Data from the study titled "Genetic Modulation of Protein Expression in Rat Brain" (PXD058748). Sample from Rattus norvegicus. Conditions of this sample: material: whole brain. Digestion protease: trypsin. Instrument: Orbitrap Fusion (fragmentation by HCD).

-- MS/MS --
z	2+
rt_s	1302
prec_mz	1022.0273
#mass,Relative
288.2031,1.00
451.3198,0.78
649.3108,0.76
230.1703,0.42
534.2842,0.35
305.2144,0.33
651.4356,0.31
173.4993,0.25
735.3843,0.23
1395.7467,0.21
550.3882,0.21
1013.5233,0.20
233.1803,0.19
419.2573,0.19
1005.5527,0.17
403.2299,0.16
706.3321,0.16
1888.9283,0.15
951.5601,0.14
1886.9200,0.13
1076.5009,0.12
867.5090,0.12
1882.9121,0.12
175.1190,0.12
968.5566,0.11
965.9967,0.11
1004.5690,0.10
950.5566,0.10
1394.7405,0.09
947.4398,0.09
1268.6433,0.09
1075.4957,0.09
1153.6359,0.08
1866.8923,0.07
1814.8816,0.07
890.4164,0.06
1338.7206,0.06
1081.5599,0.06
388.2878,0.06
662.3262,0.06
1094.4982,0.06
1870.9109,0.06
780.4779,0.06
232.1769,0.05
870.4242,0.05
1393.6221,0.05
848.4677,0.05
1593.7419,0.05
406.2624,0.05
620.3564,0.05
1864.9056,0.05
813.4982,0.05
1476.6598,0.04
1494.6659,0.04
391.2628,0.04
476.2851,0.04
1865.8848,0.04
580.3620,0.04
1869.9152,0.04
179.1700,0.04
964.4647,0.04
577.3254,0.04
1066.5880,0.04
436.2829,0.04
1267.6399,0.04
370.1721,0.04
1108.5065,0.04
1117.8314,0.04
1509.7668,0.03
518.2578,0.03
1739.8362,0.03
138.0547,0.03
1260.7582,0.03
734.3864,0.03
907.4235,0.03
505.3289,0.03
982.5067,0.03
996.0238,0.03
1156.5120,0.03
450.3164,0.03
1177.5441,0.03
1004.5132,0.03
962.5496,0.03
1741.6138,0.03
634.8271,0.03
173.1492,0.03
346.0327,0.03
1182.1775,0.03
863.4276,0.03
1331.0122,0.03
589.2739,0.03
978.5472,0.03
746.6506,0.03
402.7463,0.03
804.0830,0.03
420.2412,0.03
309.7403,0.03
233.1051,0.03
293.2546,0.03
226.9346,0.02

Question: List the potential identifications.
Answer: (tmtpro)-NDDGPSGQTSETVK(tmtpro)
P(correct): 0.99
Also possible: none

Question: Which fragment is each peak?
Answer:
- cleaved tag, 305.2144
- int(PSGQ), 370.1721
- a1, 391.2628
- b1, 419.2573
- y1, 451.3198
- b2, 534.2842
- y2, 550.3882
- y8^2+, 577.3254
- b3, 649.3108
- y3, 651.4356
- b4, 706.3321
- y4, 780.4779
- y5, 867.5090
- b6, 890.4164
- b7, 947.4398
- y6, 968.5566
- precursor-NH3^2+, 1013.5233
- b8, 1075.4957
- y8, 1153.6359
- y11, 1394.7405
- y12, 1509.7668